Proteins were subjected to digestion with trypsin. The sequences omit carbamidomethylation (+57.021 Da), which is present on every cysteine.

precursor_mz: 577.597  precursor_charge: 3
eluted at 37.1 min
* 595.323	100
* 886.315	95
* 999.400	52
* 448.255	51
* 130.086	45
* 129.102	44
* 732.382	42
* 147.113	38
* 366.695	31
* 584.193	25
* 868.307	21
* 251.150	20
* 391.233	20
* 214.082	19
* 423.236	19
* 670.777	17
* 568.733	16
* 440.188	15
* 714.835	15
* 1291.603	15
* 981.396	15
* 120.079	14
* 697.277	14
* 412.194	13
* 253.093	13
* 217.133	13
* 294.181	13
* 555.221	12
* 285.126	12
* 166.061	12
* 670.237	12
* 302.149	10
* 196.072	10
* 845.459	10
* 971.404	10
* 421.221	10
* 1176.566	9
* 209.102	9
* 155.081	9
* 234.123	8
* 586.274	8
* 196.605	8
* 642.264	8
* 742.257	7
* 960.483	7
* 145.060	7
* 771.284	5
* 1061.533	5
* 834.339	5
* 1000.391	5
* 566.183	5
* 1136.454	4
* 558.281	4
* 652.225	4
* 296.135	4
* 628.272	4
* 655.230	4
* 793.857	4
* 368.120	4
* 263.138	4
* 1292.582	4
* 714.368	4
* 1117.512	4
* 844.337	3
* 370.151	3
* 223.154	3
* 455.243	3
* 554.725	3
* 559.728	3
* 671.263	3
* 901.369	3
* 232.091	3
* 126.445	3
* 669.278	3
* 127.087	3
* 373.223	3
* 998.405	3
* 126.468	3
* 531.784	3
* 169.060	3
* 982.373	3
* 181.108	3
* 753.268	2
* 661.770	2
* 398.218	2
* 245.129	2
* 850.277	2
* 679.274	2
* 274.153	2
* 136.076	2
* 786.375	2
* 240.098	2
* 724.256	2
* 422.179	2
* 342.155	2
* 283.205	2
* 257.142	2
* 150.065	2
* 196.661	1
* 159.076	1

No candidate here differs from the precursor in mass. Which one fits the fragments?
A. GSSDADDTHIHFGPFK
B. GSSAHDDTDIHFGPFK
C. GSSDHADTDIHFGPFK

Select B (GSSAHDDTDIHFGPFK).

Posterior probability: 99%
Peak labels:
ion	m/z
y5	595.323
b9	886.315
b10	999.400
y4	448.255
y1-NH3	130.086
y1-H2O	129.102
y6	732.382
y1	147.113
y6++	366.695
b9-H2O	868.307
internal-IH	251.150
y3	391.233
b3-H2O	214.082
y7++	423.236
b13++	670.777
b11++	568.733
b5	440.188
y12++	714.835
y11	1291.603
b10-H2O	981.396
imm F	120.079
a5	412.194
internal-HD	253.093
internal-PF-CO	217.133
y2	294.181
b6	555.221
b7	670.237
internal-FGP	302.149
y7	845.459
a10	971.404
y10	1176.566
internal-AH	209.102
internal-GP	155.081
b12++	642.264
y8	960.483
b2	145.060
b8	771.284
y9	1061.533
b11	1136.454
b7-H2O	652.225
internal-SAH	296.135
y14++	793.857
internal-HDD	368.120
internal-IH-CO	223.154
internal-IHFG	455.243
b11-H2O++	559.728
b3	232.091
internal-GP-CO	127.087
y3-H2O	373.223
internal-AH-CO	181.108
b13-H2O++	661.770
internal-IHF	398.218
internal-PF	245.129
b5-H2O	422.179
internal-HFG	342.155
internal-SA	159.076